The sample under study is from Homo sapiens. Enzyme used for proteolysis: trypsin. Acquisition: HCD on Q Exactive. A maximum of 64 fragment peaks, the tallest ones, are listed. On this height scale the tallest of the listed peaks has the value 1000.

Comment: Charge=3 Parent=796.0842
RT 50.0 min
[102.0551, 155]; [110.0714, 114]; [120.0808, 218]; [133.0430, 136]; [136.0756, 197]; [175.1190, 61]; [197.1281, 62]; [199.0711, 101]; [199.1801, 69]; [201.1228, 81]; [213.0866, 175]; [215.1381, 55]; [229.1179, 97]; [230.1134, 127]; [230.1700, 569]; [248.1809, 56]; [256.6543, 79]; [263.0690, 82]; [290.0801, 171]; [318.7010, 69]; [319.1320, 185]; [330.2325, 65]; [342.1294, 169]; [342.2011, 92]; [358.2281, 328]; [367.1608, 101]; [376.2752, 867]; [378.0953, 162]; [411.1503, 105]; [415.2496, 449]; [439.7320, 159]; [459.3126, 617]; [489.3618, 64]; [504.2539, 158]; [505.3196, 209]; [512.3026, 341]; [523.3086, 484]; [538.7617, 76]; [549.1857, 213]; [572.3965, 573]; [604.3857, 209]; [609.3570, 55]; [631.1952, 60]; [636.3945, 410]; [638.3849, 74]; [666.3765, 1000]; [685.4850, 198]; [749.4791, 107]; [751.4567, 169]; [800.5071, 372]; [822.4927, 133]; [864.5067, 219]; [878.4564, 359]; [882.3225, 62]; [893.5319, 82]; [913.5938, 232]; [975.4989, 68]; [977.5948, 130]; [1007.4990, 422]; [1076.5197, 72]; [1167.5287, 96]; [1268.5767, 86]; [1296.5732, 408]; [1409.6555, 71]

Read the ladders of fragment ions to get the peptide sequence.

Given a precursor m/z of 796.0842 and a charge of 3+, the neutral mass equals 2385.231 Da.

y fragments, read from the C-terminus, starting with one water and one proton (19.018):
y1 376.2752: +357.2574 = K(+229.16)
y2 523.3086: +147.0334 = M(+15.99)
y3 636.3945: +113.0859 = L/I
y4 749.4791: +113.0846 = L/I
y5 864.5067: +115.0276 = D
y6 977.5948: +113.0881 = L/I
Step from the last y ion to MH+: 1408.64 = an open gap

The b series goes from the N-terminus, and its starting value is a proton (1.007):
b1 358.2281: +357.2208 = Q with the terminal +229.16
b2 415.2496: +57.0215 = G
b3 512.3026: +97.0530 = P
b4 609.3570: +97.0544 = P
b5 666.3765: +57.0195 = G
b7 878.4564: +212.0799 = a gap that may be D + P (this step gives no order)
b8 1007.4990: +129.0426 = E
b9 1167.5287: +160.0297 = C(+57.02)
b10 1296.5732: +129.0445 = E
b11 1409.6555: +113.0823 = L/I

Reading, N- to C-terminus: (tmt)-QGPPG[gap 212.0799]EC(cam)ELLDLLM(ox)K(tmt) (unresolved stretches are given as masses). L = Leu or Ile.

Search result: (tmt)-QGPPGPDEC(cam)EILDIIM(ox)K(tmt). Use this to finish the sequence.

212.0799: PD, 212.080 by calculation
Calculated mass 2385.233 Da; observed 2385.231 Da.

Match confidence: very strong, 99%
Fragment annotation: b5 at 666.3765, y1 at 376.2752, y2-CH4SO at 459.3126, y3-CH4SO at 572.3965, whole tag at 230.1700, y2 at 523.3086, b2 at 415.2496, b8 at 1007.4990, y3 at 636.3945, b10 at 1296.5732, y5-CH4SO at 800.5071, b7 at 878.4564, b3 at 512.3026, b1 at 358.2281, y6-CH4SO at 913.5938, y5 at 864.5067, y4-CH4SO at 685.4850, int PD at 213.0866, int EC(cam) at 290.0801, int PDE at 342.1294, imm(E) at 102.0551, imm(C(cam)) at 133.0430, y6 at 977.5948, y4 at 749.4791, int PGPD at 367.1608, int LD at 229.1179, b9 at 1167.5287, int ILD at 342.2011, a10 at 1268.5767, int LD-CO at 201.1228, a5 at 638.3849, b11 at 1409.6555, y3 2+ at 318.7010, a1 at 330.2325, b4 at 609.3570